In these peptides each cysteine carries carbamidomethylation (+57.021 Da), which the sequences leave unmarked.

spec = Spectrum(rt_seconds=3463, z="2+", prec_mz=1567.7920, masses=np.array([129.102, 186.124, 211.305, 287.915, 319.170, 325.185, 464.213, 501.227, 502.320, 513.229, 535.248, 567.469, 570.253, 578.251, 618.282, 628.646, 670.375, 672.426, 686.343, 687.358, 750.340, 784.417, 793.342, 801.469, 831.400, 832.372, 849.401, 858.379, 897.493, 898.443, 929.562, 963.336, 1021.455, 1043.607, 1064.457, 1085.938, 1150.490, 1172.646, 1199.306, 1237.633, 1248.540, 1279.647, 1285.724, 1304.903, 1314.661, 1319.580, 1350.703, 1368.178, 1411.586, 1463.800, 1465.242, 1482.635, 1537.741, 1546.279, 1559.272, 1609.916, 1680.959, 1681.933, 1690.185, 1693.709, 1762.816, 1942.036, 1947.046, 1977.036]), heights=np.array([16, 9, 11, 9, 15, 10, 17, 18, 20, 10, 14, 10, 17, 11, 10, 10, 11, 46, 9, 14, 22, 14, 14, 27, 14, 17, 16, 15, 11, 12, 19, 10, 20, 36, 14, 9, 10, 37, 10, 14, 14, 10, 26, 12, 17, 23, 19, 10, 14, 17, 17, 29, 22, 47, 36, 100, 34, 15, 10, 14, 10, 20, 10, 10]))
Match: (carb)-YGKDATNVGDEGGFAPNILENKEGLELLK
ID confidence: 99%
Runners-up: nothing close
Bonds covered: 14 of 28; Measured neutral mass: 3133.569 Da; Order not shown by the fragments: Y1-D4, T6-N7, V8-D10, G12-F14, P16-I18, G24-L25, E26-K29
Annotated peaks: 1609.916 = y14, 672.426 = y6, 1172.646 = y10, 1043.607 = y9, 1559.272 = precursor-NH3²⁺, 1680.959 = y15, 801.469 = y7, 1285.724 = y11, 1942.036 = y18, 502.320 = y4, 929.562 = y8, 501.227 = internal ENKE, 1314.661 = y25²⁺, 129.102 = y1-H2O, 793.342 = b7, 1064.457 = b10, 578.251 = b5, 325.185 = internal PNI

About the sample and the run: Sample source (organism): Homo sapiens. Protein digestion was performed with trypsin. Precursor fragmentation: HCD.